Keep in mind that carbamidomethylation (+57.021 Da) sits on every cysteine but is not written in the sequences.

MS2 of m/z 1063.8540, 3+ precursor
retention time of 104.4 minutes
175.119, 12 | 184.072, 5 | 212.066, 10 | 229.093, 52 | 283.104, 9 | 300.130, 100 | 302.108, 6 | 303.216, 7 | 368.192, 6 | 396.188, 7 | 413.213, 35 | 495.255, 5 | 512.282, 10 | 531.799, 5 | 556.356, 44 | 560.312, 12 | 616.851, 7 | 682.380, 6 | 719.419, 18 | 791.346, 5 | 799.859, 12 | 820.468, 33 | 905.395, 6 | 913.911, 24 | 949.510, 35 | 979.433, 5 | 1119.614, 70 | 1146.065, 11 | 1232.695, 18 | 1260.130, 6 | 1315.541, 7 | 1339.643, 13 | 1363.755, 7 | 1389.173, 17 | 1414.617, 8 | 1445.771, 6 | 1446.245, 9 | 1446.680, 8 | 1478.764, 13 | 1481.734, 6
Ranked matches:
  NNAIVCNIGHFDNEIDMLGLETYPGVKR, probability 99%
PTMs: only the fixed ones | Molecular formula: C138H217N39O44S2 | Calculated monoisotopic mass: 3188.5383 Da | Explained intensity: 90% | Bond coverage: 17 of 27 | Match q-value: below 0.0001 | Measured neutral mass: 3188.540 Da
Interpreted peaks:
175.119,y1 +R
303.216,y2 +K
556.356,y5 +PGV
719.419,y6 +Y
820.468,y7 +T
949.510,y8 +E
531.799,y9²⁺ +L
1119.614,y10 +G
560.312,y10²⁺
1232.695,y11 +L
616.851,y11²⁺
1363.755,y12 +M
682.380,y12²⁺
1478.764,y13 +D
1146.065,y20²⁺
1339.643,y23²⁺ +CNI
1389.173,y24²⁺ +V
229.093,b2 +NN
300.130,b3 +A
413.213,b4 +I
512.282,b5 +V
799.859,b14²⁺
913.911,b16²⁺ +ID
979.433,b17²⁺ +M
212.066,b2-NH3
283.104,b3-NH3
396.188,b4-NH3
495.255,b5-NH3
791.346,b14-NH3²⁺
905.395,b16-NH3²⁺

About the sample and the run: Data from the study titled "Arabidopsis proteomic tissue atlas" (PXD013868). The sample was taken from Arabidopsis thaliana. Experimental condition: strain: Columbia-0; genotype: wild type. Enzyme used for proteolysis: trypsin. Mass spectrometer: Q Exactive HF. Fragmentation method: HCD.